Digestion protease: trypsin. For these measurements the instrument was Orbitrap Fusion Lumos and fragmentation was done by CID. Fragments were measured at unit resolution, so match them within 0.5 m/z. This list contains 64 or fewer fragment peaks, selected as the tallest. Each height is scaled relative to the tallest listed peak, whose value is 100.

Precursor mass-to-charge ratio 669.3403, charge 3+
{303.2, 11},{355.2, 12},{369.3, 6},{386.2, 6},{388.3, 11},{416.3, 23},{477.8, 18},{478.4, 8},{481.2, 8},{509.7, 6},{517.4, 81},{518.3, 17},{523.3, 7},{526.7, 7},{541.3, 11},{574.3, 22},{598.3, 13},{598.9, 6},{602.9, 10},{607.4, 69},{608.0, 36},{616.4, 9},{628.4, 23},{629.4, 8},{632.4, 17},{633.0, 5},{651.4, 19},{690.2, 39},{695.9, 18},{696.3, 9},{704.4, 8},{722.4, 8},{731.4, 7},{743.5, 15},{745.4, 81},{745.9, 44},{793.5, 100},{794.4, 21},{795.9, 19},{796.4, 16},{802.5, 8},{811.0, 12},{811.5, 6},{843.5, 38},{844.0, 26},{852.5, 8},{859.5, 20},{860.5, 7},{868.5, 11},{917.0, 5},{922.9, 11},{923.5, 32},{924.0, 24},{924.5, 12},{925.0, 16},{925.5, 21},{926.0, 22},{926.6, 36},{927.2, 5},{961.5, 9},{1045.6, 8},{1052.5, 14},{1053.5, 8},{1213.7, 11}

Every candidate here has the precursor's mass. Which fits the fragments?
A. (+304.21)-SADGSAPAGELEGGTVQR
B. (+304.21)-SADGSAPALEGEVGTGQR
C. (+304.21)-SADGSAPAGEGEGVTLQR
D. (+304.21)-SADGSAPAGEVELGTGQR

C fits best.

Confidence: high
Identified fragments: 303.2: y2; 416.3: y3; 509.7: b9++; 517.4: y4; 518.3: y4 M+1; 523.3: y10++; 574.3: b10++; 598.3: y5-H2O or y12-H2O++; 602.9: b11++; 607.4: y12++; 616.4: y5; 695.9: b13++; 704.4: b5-H2O; 722.4: b5; 745.4: b14++; 793.5: b6; 794.4: b6 M+1; 795.9: b15++; 802.5: y7; 843.5: b16-H2O++; 852.5: b16++; 859.5: y8; 860.5: y8 M+1; 961.5: b8; 1045.6: y10; 1213.7: y12